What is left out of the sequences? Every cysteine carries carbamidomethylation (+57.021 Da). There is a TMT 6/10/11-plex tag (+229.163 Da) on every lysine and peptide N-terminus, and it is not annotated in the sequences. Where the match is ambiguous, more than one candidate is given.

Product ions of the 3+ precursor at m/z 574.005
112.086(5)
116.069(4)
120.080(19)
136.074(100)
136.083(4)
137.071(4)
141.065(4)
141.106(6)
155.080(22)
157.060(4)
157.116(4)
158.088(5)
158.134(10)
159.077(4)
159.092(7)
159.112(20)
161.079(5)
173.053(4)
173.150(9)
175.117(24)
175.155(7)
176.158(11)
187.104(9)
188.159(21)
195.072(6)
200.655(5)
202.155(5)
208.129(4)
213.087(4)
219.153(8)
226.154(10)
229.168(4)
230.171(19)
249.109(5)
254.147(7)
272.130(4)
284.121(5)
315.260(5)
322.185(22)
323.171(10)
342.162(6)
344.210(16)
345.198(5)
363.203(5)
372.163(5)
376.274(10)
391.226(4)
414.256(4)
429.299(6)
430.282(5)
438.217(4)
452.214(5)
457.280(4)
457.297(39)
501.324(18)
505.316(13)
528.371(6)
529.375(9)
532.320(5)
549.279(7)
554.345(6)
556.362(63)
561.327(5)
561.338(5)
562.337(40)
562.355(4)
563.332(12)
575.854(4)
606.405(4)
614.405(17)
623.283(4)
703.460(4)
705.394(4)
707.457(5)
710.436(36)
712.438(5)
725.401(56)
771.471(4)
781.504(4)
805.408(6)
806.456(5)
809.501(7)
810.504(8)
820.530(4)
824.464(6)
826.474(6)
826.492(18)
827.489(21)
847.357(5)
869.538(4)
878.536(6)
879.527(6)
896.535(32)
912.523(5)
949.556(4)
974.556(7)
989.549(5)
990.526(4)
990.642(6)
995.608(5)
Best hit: NLVPGVSVYGEK (prob. 0.99)
Theoretical neutral mass: 1718.9973 Da | Intensity explained: 47% | Cleavages seen: 10 of 11 | Protein: rRNA 2'-O-methyltransferase fibrillarin (HaLaN_04892, A0A699Z2U3) | Order not shown by the fragments: P4-G5
Fragment matches: 136.074 = imm Y; 556.362 = b3; 725.401 = y4; 562.337 = y3; 457.297 = b2; 710.436 = b5; 896.535 = b7; 155.080 = int PG; 230.171 = whole tag; 344.210 = b1; 505.316 = y2; 376.274 = y1; 254.147 = int VPG; 809.501 = b6; 528.371 = a3; 824.464 = y5; 429.299 = a2; 995.608 = b8; 363.203 = y4 2+; 806.456 = y5-H2O; 781.504 = a6

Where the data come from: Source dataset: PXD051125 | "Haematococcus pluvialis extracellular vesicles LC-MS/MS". The study profiles the proteins of extracellular vesicles isolated from the culture medium of the microalga Haematococcus pluvialis at three growth stages (green vegetative motile, green nonmotile, red nonmotile cyst), grown under high light and sodium acetate stress. Two biological replicates per stage were TMT-labelled, pooled, and fractionated by HPLC before LC-MS/MS. enzyme=trypsin.